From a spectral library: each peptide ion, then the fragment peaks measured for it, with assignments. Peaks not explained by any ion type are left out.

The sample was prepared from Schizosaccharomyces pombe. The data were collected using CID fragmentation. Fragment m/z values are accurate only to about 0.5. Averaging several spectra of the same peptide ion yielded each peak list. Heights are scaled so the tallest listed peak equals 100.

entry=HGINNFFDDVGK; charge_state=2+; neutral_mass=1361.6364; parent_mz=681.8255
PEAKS
195.10, 8 b2
204.20, 14 y2
303.20, 46 y3
308.20, 13 b3
418.20, 39 y4
515.00, 29 y5-H2O
516.10, 12 y5-H2O isotope
533.10, 17 y5
536.20, 11 b5
662.10, 27 y6-H2O
673.10, 72 precursor-H2O 2+
827.30, 18 y7
830.30, 15 b7
941.30, 18 y8
945.30, 59 b8
946.30, 28 b8 isotope
1042.40, 13 b9-H2O
1043.30, 17 b9-NH3
1055.30, 57 y9
1056.30, 29 y9 isotope
1060.30, 100 b9
1061.30, 45 b9 isotope
1142.40, 14 b10-NH3
1159.30, 65 b10
1160.40, 37 b10 isotope
1168.40, 52 y10
1169.30, 25 y10 isotope
1216.30, 22 b11
1217.30, 15 b11 isotope
1225.30, 69 y11
1226.40, 45 y11 isotope
Confidence: 0.99

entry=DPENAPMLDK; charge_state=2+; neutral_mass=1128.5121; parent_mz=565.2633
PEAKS
185.20, 4 a2
195.10, 4 b2-H2O
213.20, 5 b2
244.20, 3 y2-H2O
262.40, 9 y2
324.10, 6 b3-H2O
342.30, 13 b3
375.50, 10 y3
376.40, 3 y3 isotope
439.20, 5 b4-NH3
456.10, 11 b4
506.30, 12 y4
508.00, 44 y9 2+
509.30, 8 b5-H2O
527.20, 47 b5
528.20, 11 b5 isotope
585.50, 4 y5-H2O
603.40, 100 y5
604.40, 24 y5 isotope
656.40, 3 y6-H2O
674.50, 45 y6
675.40, 12 y6 isotope
738.40, 3 b7-NH3
771.50, 4 y7-NH3
788.40, 53 y7
789.50, 22 y7 isotope
868.60, 12 b8
869.40, 5 b8 isotope
899.50, 8 y8-H2O
900.60, 12 y8-NH3
901.60, 5 y8-NH3 isotope
917.50, 17 y8
918.50, 6 y8 isotope
983.50, 5 b9
Confidence: 0.99

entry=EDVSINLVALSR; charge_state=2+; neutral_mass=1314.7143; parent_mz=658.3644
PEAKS
262.20, 33 y2
375.20, 28 y3
446.40, 89 y4
545.20, 64 y5
640.30, 41 b6-H2O
771.40, 13 b7
772.30, 100 y7
852.40, 38 b8-H2O
885.50, 24 y8
923.40, 22 b9-H2O
941.50, 12 b9
972.60, 43 y9
1054.50, 15 b10
Confidence: 0.99

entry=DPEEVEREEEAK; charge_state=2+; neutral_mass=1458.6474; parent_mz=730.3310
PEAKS
218.10, 1 y2
471.10, 1 b4
559.90, 4 y9 2+
672.90, 100 y11 2+
699.20, 2 b6
761.30, 3 y6
984.40, 1 b8
1313.60, 2 b11
Confidence: 0.99

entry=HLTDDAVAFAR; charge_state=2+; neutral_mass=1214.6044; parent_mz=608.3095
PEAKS
223.20, 8 a2
251.10, 35 b2
393.30, 3 y3
467.30, 5 b4
563.20, 8 y5
582.20, 8 b5
599.50, 100 precursor-H2O 2+
634.50, 14 y6
635.50, 4 y6 isotope
823.30, 2 b8
864.40, 9 y8
865.50, 4 y8 isotope
947.40, 9 y9-H2O
965.40, 71 y9
966.50, 23 y9 isotope
1078.40, 10 y10
1079.50, 6 y10 isotope
Confidence: 0.99